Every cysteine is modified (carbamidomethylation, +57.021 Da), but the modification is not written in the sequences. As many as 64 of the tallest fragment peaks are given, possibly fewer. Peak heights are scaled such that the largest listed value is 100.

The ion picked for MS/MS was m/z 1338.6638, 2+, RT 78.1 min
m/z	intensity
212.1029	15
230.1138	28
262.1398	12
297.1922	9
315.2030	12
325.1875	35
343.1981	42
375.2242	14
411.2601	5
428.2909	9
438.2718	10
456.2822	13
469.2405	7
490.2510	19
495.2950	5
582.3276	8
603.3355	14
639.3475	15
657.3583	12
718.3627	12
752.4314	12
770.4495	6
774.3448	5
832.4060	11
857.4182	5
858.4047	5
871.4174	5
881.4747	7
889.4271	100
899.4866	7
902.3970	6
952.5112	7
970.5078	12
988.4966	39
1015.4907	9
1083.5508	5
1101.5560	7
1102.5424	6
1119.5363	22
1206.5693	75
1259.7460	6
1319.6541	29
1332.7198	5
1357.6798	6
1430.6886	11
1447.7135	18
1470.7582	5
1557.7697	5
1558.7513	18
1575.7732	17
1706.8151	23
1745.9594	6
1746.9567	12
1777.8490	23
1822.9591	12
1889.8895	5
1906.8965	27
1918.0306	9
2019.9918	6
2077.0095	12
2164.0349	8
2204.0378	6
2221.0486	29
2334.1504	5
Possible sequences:
1. GATLIGSGIEAMQQISMVGNDLDLDK	99%
Modified residues: none | Calculated mass: 2675.3146 Da | Precursor mass error: -0.6 ppm | Explained intensity: 87% | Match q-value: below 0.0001 | Protein match: Metalloprotease TldD (tldD, A0A6L9JU71) | Position in protein: 424-449 | Precursor neutral mass: 2675.313 Da | Residues the ladder does not order: G1-T3, D25-K26
Fragment annotation:
- y8, 889.43
- y11, 1206.57
- b4, 343.20
- y9, 988.50
- b4-H2O, 325.19
- y12, 1319.65
- y21, 2221.05
- b3, 230.11
- y17, 1906.90
- y16, 1777.85
- y15, 1706.82
- y10, 1119.54
- y4, 490.25
- y13, 1447.71
- y14-NH3, 1558.75
- y14, 1575.77
- b3-H2O, 212.10
- b8-H2O, 639.35
- y3, 375.22
- y5, 603.34
- b5, 456.28
- b9-H2O, 752.43
- b8, 657.36
- y6, 718.36
- y19, 2077.01
- y2, 262.14
- a4, 315.20
- y13-NH3, 1430.69
- y7, 832.41
- b5-H2O, 438.27
- a5, 428.29
- y20, 2164.03
- b7-H2O, 582.33
- b11-H2O, 952.51
- b10-H2O, 881.47
- b12, 1101.56
- b10, 899.49
- b9, 770.45
- b14, 1357.68
- y18, 2019.99
- y21-NH3, 2204.04
- b12 iso1, 1102.54
- b6-H2O, 495.30
- y8-H2O, 871.42
- y22, 2334.15
- b15, 1470.76
- b12-H2O, 1083.55

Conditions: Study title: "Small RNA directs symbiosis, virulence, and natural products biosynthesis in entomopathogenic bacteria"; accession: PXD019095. Sample source (organism): Photorhabdus laumondii. The sample was digested using trypsin. MS/MS acquired on Q Exactive.